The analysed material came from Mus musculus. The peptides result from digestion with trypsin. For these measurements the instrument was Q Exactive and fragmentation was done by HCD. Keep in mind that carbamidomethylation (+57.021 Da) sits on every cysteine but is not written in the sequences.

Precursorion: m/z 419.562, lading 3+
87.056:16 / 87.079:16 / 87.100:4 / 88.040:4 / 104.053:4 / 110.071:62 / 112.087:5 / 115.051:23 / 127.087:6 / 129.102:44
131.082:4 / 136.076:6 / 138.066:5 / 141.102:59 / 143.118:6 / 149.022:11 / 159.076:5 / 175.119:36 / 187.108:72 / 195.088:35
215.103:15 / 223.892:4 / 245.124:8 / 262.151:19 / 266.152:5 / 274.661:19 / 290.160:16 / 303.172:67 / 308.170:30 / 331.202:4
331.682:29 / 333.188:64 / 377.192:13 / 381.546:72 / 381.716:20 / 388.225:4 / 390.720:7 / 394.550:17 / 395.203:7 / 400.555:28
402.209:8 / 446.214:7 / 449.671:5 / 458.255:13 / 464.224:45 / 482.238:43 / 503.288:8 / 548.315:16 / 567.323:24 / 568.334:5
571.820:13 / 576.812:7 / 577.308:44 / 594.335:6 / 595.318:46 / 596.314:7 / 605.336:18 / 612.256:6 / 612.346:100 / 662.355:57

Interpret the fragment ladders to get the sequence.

Precursor m/z 419.562 at 3+ works out to 1255.664 Da neutral mass.

Stepping through the y ions from the C-terminus, beginning from water plus a proton (19.018):
y1 175.119: +156.101 = R
y2 262.151: +87.032 = S
y3 333.188: +71.037 = A
y? 662.355: +329.167 = a gap, left open
Last y -> MH+ (whole peptide): 594.32 = a gap, left open

b series, N-terminal end first, starting from the mass of a proton (1.007):
b2 195.088: +194.081 = perhaps G + H (order unknown)
b3 308.170: +113.082 = L/I
b4 395.203: +87.033 = S
b5 482.238: +87.035 = S
b6 595.318: +113.080 = L/I

Partial sequence: [194.081 Da]LSSL[329.167 Da]ASR. L is written for L/I.

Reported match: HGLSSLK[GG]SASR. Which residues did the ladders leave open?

- HG: calculated 194.080, observed 194.081
- K[GG]S: calculated 329.170, observed 329.167
The peptide's calculated mass is 1255.663 Da.

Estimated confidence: 99%
Peak annotations: 110.071 = immonium H; 112.087 = immonium R-NH3; 131.082 = int. SA-CO; 159.076 = int. SA; 175.119 = y1; 195.088 = b2; 245.124 = y2-NH3; 262.151 = y2; 290.160 = b3-H2O; 308.170 = b3; 331.682 = y5²⁺; 333.188 = y3; 377.192 = b4-H2O; 388.225 = y6²⁺; 395.203 = b4; 402.209 = y4-H2O; 464.224 = b5-H2O; 482.238 = b5; 567.323 = a6; 577.308 = b6-H2O; 595.318 = b6; 662.355 = y5